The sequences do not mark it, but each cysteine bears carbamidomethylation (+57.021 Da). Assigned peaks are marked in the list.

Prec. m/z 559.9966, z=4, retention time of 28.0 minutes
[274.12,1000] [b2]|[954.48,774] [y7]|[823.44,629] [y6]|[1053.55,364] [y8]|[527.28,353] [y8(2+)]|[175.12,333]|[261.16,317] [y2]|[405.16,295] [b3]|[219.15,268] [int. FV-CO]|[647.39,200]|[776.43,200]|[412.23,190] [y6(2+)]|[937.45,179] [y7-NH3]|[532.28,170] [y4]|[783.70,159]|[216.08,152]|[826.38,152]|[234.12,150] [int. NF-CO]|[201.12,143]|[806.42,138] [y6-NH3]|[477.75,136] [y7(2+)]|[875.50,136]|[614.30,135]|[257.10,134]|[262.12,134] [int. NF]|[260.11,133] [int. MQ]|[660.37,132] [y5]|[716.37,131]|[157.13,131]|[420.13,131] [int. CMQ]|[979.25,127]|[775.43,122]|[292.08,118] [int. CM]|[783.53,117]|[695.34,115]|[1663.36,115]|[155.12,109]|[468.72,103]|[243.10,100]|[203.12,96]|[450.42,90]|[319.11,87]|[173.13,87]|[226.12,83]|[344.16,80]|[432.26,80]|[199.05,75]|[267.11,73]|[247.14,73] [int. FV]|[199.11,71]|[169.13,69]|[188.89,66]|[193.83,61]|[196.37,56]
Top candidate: LCMQDDCNFVMYKRDNK
Reliability: high
PTMs: only the fixed ones
Molecular formula: C92H145N27O30S4
Explained intensity: 59%
Backbone bonds with an ion: 8 of 16
Precursor neutral mass: 2235.957 Da
Order not fixed by the main ion series: L1-C2, Q4-F9, R14-D15, N16-K17

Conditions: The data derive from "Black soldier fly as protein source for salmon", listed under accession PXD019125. The biological material was derived from Salmo salar. The study tested how diets with graded levels of black soldier fly larvae meal or paste, replacing part of the protein of a fishmeal and plant protein control diet, affect gut health, immune response and the skin mucus proteome of pre-smolt Atlantic salmon. Seven diets (two controls, three larvae meal levels, two larvae paste levels) were fed to triplicate tanks for seven weeks, and skin mucus from three fish per diet was analysed by label-free proteomics. Digest: trypsin. How were the spectra acquired? On Q Exactive, using HCD.